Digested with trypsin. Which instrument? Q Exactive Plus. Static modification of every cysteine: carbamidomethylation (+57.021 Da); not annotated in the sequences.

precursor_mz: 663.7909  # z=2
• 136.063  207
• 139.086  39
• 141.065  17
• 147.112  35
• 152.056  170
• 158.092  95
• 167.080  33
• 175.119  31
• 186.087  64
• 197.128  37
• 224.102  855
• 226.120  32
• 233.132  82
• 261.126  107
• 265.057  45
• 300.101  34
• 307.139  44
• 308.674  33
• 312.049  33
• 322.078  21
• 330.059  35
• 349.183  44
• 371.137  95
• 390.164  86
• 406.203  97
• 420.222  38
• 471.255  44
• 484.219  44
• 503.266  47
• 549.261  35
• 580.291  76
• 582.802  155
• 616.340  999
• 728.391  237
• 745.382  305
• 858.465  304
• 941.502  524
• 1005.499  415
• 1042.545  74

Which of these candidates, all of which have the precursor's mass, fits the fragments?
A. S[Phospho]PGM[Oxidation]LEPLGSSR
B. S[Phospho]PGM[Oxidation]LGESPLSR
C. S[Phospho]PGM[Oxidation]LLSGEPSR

S[Phospho]PGM[Oxidation]LEPLGSSR, labeled A. Match counts for b and y ions: 11 for A, 7 for B and 7 for C.

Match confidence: very high, 99%
Fragment ions: y1+ +R 175.119 | y3+ +SS 349.183 | y4+ +G 406.203 | y6+ +PL 616.340 | y6++ 308.674 | y7+ +E 745.382 | y8+ +L 858.465 | y9+ +M[Oxidation] 1005.499 | y11++ +PG 580.291 | b2+ +S[Phospho]P 265.057 | b3+ +G 322.078 | y1-NH3+ 158.092 | y9-CH4SO+ 941.502 | b2-H3PO4+ 167.080 | b3-H3PO4+ 224.102 | b4-H3PO4+ 371.137 | b5-H3PO4+ 484.219 | M[Oxidation]L-CO internal 233.132 | M[Oxidation]L internal 261.126